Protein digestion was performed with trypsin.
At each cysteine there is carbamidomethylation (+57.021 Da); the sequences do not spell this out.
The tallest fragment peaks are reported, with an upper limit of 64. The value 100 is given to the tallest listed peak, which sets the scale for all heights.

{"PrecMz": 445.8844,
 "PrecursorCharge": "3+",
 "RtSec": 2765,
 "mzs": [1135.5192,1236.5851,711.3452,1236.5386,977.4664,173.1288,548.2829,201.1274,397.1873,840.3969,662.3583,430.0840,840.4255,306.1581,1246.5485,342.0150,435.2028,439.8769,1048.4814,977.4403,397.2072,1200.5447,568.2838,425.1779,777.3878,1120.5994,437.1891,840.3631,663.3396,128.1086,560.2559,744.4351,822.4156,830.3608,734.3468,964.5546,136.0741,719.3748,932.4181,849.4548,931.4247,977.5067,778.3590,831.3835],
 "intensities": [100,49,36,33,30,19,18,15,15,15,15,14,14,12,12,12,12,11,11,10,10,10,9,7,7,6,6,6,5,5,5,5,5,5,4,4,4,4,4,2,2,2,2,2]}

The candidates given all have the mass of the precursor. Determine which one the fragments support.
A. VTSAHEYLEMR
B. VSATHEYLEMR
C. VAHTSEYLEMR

Select A (VTSAHEYLEMR). The b and y ions that match come to 9 for A, 7 for B and 6 for C.

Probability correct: 99%
Fragment ions: {"imm(Y)": 136.0741, "a(2)": 173.1288, "y(2)": 306.1581, "int. SAHE": 425.1779, "y(3)": 435.2028, "parent-H2O³⁺": 439.8769, "y(4)": 548.2829, "y(5)": 711.3452, "y(6)": 840.3969, "y(7)": 977.4403, "y(8)": 1048.4814, "y(9)": 1135.5192, "y(10)": 1236.5851}